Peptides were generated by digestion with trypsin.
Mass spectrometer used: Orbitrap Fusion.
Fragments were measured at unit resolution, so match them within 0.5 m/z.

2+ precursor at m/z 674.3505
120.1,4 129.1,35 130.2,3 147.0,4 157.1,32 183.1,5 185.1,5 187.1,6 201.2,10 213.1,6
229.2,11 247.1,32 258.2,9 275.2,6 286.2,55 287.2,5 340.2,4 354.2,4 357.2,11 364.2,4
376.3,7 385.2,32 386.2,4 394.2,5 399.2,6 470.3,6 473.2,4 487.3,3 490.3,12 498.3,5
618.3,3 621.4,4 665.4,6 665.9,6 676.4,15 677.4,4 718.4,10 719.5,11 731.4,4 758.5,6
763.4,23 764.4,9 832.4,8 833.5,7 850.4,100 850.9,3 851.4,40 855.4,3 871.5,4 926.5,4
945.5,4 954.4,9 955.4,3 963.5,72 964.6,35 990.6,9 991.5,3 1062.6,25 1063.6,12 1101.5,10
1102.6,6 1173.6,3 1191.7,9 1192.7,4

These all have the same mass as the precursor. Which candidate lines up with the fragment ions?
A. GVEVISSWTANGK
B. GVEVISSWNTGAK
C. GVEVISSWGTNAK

Option B.

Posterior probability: 0.99
Fragment matches: 129.1 -> a2; 147.0 -> y1; 157.1 -> b2; 201.2 -> y2-NH3; 258.2 -> a3 or y3-NH3; 275.2 -> y3; 286.2 -> b3; 357.2 -> a4; 376.3 -> y4; 385.2 -> b4; 386.2 -> b4 isotope; 470.3 -> a5; 490.3 -> y5; 498.3 -> b5; 665.4 -> precursor-H2O^2; 676.4 -> y6; 677.4 -> y6 isotope; 763.4 -> y7; 764.4 -> y7 isotope; 832.4 -> y8-H2O; 850.4 -> y8; 945.5 -> y9-H2O; 954.4 -> b9-H2O; 955.4 -> b9-H2O isotope; 963.5 -> y9; 964.6 -> y9 isotope; 1062.6 -> y10; 1063.6 -> y10 isotope; 1191.7 -> y11; 1192.7 -> y11 isotope